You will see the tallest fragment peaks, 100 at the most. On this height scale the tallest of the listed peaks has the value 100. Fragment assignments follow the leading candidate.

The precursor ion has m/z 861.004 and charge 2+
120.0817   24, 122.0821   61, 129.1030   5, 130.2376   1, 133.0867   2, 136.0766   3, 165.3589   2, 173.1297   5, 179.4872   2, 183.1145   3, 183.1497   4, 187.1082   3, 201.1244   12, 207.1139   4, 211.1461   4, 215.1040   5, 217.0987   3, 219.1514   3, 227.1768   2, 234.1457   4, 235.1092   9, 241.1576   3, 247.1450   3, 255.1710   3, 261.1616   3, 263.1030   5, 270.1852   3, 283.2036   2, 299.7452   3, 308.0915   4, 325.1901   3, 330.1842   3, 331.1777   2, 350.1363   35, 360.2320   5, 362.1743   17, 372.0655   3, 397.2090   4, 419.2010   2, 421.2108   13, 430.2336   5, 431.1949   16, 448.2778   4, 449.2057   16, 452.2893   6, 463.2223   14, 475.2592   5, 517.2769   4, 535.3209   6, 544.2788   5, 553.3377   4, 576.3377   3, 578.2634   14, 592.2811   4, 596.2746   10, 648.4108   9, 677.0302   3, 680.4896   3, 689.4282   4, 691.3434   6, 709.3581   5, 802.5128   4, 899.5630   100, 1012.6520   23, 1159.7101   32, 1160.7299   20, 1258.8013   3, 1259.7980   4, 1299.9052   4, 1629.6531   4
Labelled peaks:
immonium F: 120.0817
y1-18: 129.1030
a2: 173.1297
b2-18: 183.1145
int LP-28: 183.1497
int DV-28: 187.1082
b2: 201.1244
int SF-28: 207.1139
int LP: 211.1461
int DV: 215.1040
int SF-18: 217.0987
int VF-28: 219.1514
int IL: 227.1768
y2: 234.1457
int SF: 235.1092
int VF: 247.1450
int FL: 261.1616
int FD: 263.1030
b3-18: 330.1842
int SFD: 350.1363
int VFL: 360.2320
int FDV: 362.1743
int QTIS: 430.2336
y4: 448.2778
int SFDV: 449.2057
int PILQ: 452.2893
b4: 463.2223
int DVFL: 475.2592
b5-18: 544.2788
int PILQT: 553.3377
y5: 576.3377
y6: 689.4282
b6-18: 691.3434
b6: 709.3581
y7: 802.5128
y8: 899.5630
y9: 1012.6520
y10: 1159.7101
y11: 1258.8013
y11 iso1: 1259.7980
Call: ISFDVFLPILQTISK
Probability correct: 99%
Modifications: none
Calculated monoisotopic mass: 1719.9811 Da
Intensity explained: 66%
Precursor neutral mass: 1719.993 Da
Order not shown by the fragments: I1-S2, F3-D4, T12-I13, S14-K15

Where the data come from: Species in the dataset: Ixodes scapularis and Oryctolagus cuniculus. Digestion: trypsin. The experiment used Q Exactive HF as its mass spectrometer.